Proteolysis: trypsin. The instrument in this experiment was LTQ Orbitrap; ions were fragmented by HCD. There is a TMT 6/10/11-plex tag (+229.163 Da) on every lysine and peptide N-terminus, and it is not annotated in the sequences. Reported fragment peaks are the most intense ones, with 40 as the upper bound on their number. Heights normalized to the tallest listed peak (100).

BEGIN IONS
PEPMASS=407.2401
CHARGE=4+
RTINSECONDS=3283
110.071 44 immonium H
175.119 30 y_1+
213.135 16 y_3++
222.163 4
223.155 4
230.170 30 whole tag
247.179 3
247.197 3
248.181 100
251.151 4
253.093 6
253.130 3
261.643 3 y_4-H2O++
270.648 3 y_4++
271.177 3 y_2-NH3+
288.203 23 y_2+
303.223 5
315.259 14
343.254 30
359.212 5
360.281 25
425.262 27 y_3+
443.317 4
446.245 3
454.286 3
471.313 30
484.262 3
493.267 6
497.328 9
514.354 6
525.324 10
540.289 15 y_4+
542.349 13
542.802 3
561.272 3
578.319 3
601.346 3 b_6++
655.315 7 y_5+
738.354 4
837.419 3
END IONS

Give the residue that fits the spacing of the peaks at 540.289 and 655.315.
Gap: 115.026 | Match: aspartate (D) | Residue mass: 115.027

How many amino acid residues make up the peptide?
9 residues long.

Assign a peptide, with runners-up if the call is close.
RKPMDDHLR
Conf.: near certain, 98%

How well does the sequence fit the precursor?
The expected m/z is 407.2382, making the error +4.6 ppm.

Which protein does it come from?
Centrosomal protein 20 (CEP20, Q96NB1), residues 146 to 154.